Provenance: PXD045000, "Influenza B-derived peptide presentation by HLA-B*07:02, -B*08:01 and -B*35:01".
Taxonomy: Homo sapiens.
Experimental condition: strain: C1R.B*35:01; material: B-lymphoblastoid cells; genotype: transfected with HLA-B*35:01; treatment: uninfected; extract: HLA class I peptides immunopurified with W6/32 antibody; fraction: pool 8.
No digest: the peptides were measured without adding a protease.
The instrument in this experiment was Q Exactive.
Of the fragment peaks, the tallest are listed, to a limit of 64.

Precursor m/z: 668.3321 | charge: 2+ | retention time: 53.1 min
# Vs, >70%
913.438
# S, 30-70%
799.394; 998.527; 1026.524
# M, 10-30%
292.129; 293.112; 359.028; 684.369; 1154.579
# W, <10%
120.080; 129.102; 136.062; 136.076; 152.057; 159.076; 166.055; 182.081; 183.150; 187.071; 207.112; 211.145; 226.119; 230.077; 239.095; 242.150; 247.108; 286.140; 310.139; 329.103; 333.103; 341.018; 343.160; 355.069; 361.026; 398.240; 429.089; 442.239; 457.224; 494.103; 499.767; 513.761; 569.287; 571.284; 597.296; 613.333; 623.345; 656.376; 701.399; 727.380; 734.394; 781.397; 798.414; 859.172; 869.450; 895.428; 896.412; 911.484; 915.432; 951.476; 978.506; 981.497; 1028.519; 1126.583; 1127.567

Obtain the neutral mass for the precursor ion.
1334.650 Da, calculated as (m/z − 1.00728) × 2.

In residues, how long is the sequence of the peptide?
11 residues long.

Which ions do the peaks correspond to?
immonium Y = 136.076; a2 = 159.076; y1 = 182.081; b2 = 187.071; internal DN = 230.077; internal LQ = 242.150; b3 = 286.140; y2-18 = 292.129; y2-17 = 293.112; y2 = 310.139; internal LDN = 343.160; b4 = 442.239; b8(2+) = 457.224; b9(2+) = 513.761; b5 = 571.284; a6 = 656.376; b6 = 684.369; b7 = 799.394; b8-18 = 895.428; b8-17 = 896.412; b8 = 913.438; a9 = 998.527; b9 = 1026.524; a10 = 1126.583; b10 = 1154.579

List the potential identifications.
DAVRELDNLQY (99%)

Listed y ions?
y1 and y2.

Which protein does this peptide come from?
Serine/threonine-protein kinase TAO1 (TAOK1, Q7L7X3), residues 299 to 309 (not unique: other genes encoding it, 2).